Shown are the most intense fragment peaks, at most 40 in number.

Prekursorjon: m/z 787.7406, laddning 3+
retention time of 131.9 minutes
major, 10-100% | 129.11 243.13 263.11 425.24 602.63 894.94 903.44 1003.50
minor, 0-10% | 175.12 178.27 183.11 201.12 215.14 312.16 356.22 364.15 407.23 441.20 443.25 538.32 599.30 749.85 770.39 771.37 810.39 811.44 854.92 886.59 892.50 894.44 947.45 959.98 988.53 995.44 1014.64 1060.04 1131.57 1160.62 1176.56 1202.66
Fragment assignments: 175.12 (y(1) +R) | 811.44 (y(7)) | 599.30 (y(10)(2+) +DRD) | 749.85 (y(13)(2+) +GED) | 854.92 (y(15)(2+) +PI) | 903.44 (y(16)(2+) +P) | 959.98 (y(17)(2+) +I) | 1003.50 (y(18)(2+) +S) | 1060.04 (y(19)(2+) +I) | 243.13 (b(2) +EL) | 356.22 (b(3) +I) | 443.25 (b(4) +S) | 894.44 (y(16)-18(2+)) | 894.94 (y(16)-17(2+)) | 425.24 (b(4)-18) | 538.32 (b(5)-18) | 215.14 (a(2)) | 183.11 (internal IS-18) | 201.12 (internal IS)
Leading candidate: ELISIPPIGEDDRDQPSQVPR
Assignment confidence: highly likely
Other contenders: -
Matched intensity: 66%; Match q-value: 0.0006; Neutral mass: 2360.200 Da

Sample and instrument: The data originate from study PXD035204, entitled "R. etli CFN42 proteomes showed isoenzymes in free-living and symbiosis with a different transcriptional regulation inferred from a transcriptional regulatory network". The analysed material came from Rhizobium etli CFN 42. Conditions of this sample: strain: CFN42; material: free-living cells; setting: free-living culture; time: 6 h growth; medium: minimal medium with ammonium chloride and succinate. Digestion was done with trypsin. The instrument in this experiment was LTQ; ions were fragmented by HCD.